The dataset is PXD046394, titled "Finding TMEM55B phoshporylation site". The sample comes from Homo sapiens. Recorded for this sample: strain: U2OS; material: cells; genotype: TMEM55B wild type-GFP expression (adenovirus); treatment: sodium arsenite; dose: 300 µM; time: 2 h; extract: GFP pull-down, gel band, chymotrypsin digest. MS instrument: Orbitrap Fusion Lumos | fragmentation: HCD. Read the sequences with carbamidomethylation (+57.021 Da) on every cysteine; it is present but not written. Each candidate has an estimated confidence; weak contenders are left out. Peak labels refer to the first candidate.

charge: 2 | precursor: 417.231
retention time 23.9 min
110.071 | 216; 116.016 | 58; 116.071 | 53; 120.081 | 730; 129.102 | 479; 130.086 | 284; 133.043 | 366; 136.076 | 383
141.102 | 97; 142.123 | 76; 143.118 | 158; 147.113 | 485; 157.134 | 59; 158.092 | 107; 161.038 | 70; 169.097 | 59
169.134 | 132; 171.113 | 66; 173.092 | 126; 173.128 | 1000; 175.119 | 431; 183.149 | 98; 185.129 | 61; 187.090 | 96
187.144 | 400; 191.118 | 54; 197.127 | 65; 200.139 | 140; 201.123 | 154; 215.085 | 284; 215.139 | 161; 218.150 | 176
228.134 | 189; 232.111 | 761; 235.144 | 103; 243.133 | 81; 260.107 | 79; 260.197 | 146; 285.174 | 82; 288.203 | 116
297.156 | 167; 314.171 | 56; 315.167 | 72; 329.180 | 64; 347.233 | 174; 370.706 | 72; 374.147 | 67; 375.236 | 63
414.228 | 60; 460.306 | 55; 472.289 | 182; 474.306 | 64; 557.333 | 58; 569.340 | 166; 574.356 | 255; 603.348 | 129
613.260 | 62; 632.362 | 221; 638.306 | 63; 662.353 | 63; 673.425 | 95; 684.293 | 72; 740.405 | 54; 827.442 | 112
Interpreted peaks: {"147.113": "y1+", "260.197": "y2+", "347.233": "y3+", "460.306": "y4+", "574.356": "y5+", "673.425": "y6+", "260.107": "b2+", "374.147": "b3+", "129.102": "y1-H2O+", "130.086": "y1-NH3+", "557.333": "y5-NH3+", "133.043": "a1+", "232.111": "a2+", "297.156": "internal NLS-H2O", "315.167": "internal NLS"}
Hits:
1) CVNLSIK | high, 99%
Mods: only the fixed ones
Formula: C35H64N10O11S
Monoisotopic mass: 832.4477 Da
Bonds covered: 6 of 6
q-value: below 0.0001
Protein's organism: Homo sapiens
Neutral mass: 832.447 Da
Residues the ladder does not order: none
Probably mixed in: LTPLSHEVISR, charge 3, m/z 417.91; its peaks: y1+ 175.119, b2+ 215.139, y3+ 375.236, y4+ 474.306, y5+ 603.348, y6+ 740.405, y7+ 827.442